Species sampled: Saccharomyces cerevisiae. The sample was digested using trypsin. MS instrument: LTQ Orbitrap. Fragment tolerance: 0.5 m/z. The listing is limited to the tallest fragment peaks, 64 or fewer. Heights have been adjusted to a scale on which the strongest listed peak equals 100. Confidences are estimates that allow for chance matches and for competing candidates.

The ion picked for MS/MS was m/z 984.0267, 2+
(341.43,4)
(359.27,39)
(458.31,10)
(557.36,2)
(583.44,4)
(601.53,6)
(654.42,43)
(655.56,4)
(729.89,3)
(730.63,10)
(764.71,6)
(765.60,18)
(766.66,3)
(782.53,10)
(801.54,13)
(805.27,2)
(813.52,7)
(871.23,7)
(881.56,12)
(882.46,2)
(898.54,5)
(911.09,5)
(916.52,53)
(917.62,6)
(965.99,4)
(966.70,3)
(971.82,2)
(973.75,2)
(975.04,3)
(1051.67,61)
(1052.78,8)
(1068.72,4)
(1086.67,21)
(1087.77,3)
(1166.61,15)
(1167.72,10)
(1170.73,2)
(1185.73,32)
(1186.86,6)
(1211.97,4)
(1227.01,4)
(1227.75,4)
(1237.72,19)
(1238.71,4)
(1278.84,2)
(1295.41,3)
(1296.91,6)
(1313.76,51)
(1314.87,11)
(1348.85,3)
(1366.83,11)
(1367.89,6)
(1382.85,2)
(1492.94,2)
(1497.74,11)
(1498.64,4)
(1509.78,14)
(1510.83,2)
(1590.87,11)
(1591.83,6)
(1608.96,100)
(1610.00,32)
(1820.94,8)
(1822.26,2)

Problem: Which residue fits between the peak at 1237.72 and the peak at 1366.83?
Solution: The observed gap, 129.11, agrees with the residue mass of glutamate (E), 129.04.

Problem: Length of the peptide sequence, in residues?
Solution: It contains 18 residues.

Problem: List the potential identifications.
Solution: ILDKMEADGLVQPVVPDK
Confidence: 0.99
Alternatives: none

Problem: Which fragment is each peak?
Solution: b15 (1608.96), y10 (1051.67), b8 (916.52), b12 (1313.76), y6 (654.42), y3 (359.27), b11 (1185.73), b15 isotope (1610.00), b10 (1086.67), y12 (1237.72), y7-NH3 (765.60), y11 (1166.61), b14 (1509.78), b7 (801.54), y8 (881.56), y14 (1497.74), b15-H2O (1590.87), y13 (1366.83), b12 isotope (1314.87), y4 (458.31), y7 (782.53), b6 (730.63), y10 isotope (1052.78), b17 (1820.94), y16^2+ (871.23), y15^2+ (813.52), b8 isotope (917.62), b11 isotope (1186.86), y13 isotope (1367.89), b5 (601.53), b8-H2O (898.54), b17^2+ (911.09), b10-H2O (1068.72), y14 isotope (1498.64), y6 isotope (655.56), b5-H2O (583.44), y12 isotope (1238.71), y13-H2O (1348.85), y7-NH3 isotope (766.66), parent-H2O^2+ (975.04), b10 isotope (1087.77), b14 isotope (1510.83), a13 (1382.85), y5 (557.36), b14-NH3 (1492.94), y8 isotope (882.46)

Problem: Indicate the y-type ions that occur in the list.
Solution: y3, y4, y5, y6, y7, y8, y10, y11, y12, y13, y14, y15 and y16.